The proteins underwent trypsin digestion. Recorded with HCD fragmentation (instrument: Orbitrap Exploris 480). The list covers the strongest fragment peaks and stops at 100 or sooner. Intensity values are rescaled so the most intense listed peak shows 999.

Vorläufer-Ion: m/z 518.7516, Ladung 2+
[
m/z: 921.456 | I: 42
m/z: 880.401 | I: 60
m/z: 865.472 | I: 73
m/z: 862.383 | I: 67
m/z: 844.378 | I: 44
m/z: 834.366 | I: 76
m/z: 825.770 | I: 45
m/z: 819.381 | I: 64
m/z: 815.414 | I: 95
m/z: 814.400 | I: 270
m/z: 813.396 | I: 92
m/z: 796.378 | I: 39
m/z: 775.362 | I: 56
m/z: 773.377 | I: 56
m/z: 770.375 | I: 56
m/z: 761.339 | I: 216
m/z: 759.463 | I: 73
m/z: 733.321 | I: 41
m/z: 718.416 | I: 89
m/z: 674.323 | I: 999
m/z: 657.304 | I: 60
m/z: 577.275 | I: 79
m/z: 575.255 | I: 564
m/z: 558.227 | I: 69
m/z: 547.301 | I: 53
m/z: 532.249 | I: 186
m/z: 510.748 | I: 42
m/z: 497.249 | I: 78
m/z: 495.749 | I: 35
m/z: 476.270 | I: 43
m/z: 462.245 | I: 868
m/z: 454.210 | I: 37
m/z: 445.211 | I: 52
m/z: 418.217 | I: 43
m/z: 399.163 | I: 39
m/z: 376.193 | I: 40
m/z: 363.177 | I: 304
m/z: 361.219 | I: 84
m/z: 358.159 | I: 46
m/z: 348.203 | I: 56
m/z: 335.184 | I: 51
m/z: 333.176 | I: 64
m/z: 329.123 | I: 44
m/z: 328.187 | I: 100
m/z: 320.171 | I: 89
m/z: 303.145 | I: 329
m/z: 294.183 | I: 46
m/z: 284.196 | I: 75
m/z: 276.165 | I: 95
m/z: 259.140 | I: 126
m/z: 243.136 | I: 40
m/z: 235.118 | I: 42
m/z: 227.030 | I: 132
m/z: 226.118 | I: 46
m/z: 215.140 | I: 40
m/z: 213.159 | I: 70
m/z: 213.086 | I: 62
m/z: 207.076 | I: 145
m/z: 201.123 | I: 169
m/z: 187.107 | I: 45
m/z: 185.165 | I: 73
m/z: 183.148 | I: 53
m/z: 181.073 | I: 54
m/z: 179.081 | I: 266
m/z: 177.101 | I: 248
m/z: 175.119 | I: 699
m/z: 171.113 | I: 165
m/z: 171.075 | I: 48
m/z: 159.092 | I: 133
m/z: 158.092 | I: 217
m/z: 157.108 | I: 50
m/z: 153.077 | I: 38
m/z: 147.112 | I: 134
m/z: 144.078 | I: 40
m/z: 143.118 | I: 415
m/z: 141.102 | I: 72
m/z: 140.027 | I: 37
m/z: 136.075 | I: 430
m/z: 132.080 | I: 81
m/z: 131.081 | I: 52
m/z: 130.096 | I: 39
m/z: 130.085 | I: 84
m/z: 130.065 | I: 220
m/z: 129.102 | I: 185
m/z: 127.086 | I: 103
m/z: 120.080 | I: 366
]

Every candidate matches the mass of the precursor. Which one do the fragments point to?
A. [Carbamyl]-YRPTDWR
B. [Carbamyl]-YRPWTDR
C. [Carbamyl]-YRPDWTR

[Carbamyl]-YRPDWTR, listed as C. Ion matches (b and y): 6 for A, 6 for B and 10 for C.

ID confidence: 0.90
Ions assigned: 175.119 (y1), 276.165 (y2), 462.245 (y3), 577.275 (y4), 674.323 (y5), 207.076 (b1), 363.177 (b2), 575.255 (b4), 761.339 (b5), 862.383 (b6), 157.108 (y1-H2O), 158.092 (y1-NH3), 259.140 (y2-NH3), 657.304 (y5-NH3), 813.396 (y6-NH3), 558.227 (b4-NH3), 844.378 (b6-H2O), 179.081 (a1), 335.184 (a2), 213.086 (PD internal), 399.163 (PDW internal), 136.075 (Imm-Y), 159.092 (Imm-W)